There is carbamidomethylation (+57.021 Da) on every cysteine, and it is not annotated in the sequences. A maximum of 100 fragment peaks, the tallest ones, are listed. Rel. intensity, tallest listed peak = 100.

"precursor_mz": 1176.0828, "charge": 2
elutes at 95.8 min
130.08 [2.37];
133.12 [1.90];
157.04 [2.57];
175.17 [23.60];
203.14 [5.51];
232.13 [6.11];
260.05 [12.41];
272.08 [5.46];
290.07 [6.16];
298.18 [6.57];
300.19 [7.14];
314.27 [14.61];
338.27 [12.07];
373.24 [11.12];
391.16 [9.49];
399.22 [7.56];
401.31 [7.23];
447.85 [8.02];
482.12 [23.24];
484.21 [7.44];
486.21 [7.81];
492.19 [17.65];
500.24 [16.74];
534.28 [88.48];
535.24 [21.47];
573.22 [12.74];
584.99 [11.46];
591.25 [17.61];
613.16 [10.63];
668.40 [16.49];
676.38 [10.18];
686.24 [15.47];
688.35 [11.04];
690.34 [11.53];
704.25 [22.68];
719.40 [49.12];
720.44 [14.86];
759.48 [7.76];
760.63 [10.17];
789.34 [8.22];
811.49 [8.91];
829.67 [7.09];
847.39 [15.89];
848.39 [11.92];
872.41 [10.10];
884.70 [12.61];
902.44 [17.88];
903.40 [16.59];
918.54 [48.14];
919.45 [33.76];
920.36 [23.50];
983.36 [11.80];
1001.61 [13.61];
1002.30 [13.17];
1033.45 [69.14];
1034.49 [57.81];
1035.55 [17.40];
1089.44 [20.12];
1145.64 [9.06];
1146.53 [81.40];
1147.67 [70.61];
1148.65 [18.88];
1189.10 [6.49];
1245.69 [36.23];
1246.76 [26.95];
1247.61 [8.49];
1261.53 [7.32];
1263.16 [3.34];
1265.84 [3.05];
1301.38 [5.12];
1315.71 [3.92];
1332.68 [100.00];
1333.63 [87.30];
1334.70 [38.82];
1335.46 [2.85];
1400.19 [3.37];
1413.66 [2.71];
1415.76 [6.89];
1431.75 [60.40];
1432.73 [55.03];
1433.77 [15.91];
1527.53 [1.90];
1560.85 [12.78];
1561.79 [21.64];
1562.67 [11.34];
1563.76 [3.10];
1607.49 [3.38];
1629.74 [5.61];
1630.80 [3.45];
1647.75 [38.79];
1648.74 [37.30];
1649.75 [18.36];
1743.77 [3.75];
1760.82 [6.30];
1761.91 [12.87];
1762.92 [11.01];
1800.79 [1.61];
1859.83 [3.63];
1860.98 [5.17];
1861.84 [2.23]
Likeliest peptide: TTECVLSEVSVIDAQGQPVYR
Est. probability: 99%
Alternative assignments: nothing close
PTMs: only the fixed ones
Calculated monoisotopic mass: 2350.1475 Da
Matched intensity: 68%
Cleavages seen: 15 of 20
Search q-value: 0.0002
Species: Danio rerio
Observed mass: 2350.151 Da
Identified fragments:
157.04  y1-H2O
175.17  y1 or a2
203.14  b2
314.27  b3-H2O
338.27  y2
492.19  b4
534.28  y4
535.24  y4 iso1
573.22  b5-H2O
591.25  b5
676.38  a6
686.24  b6-H2O
704.25  b6
719.40  y6
720.44  y6 iso1
847.39  y7
902.44  b8-H2O
918.54  y8
919.45  y8 iso1
920.36  b8
1001.61  y18-H2O²⁺ or b9-H2O
1033.45  y9
1034.49  y9 iso1
1146.53  y10
1147.67  y10 iso1
1245.69  y11
1246.76  y11 iso1
1315.71  y12-NH3
1332.68  y12
1333.63  y12 iso1
1413.66  y13-H2O
1415.76  b13-H2O
1431.75  y13
1432.73  y13 iso1
1560.85  y14
1629.74  y15-H2O
1647.75  y15
1648.74  y15 iso1
1760.82  y16
1800.79  b17-NH3
1859.83  y17
1860.98  y17 iso1

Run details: Origin (species): Danio rerio. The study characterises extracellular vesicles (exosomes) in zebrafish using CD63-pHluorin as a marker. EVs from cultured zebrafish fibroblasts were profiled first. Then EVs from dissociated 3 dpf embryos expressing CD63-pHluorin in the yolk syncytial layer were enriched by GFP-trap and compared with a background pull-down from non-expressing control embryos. The sample: material: extracellular vesicles. Enzyme used for proteolysis: trypsin. The fragmentation method was HCD, and the measurements were made on LTQ Orbitrap. Fragment m/z values are accurate only to about 0.5.